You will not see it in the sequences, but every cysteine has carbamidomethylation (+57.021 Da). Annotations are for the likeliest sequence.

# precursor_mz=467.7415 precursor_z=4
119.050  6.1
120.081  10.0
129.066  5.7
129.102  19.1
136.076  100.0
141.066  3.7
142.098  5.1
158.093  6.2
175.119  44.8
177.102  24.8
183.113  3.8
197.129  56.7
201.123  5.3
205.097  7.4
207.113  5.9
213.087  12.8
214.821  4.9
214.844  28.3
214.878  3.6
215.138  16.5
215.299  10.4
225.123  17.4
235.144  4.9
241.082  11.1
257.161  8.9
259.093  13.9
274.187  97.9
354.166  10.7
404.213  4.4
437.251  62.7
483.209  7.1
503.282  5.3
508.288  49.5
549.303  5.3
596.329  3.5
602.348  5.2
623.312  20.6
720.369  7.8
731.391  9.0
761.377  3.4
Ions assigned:
y1 +R: 175.119
y2 +V: 274.187
y3 +Y: 437.251
y4 +A: 508.288
y5 +D: 623.312
y6 +P: 720.369
y1-NH3: 158.093
y2-NH3: 257.161
b2-H2O: 225.123
b3-H2O: 354.166
b4-H2O: 483.209
a2: 215.138
internal-PD: 213.087
internal-EE-H2O: 241.082
internal-EE: 259.093
internal-KKEY: 549.303
imm(Y): 136.076
Top hit: ELEEVKKEYPDAYVR 0.90
Mods: none
Monoisotopic mass: 1866.9363 Da
Explained intensity: 68%
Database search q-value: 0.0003
Precursor neutral mass: 1866.937 Da

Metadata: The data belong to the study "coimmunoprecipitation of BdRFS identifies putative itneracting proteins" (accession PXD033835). The origin of the sample is Brachypodium distachyon. Sample conditions: material: leaf; health: healthy; extract: co-immunoprecipitation eluate, in-gel trypsin digest. Digestion enzyme: trypsin. What were the spectra measured on? Q Exactive HF. Fragment m/z values are singly charged equivalents where a charge could be assigned, and as recorded otherwise.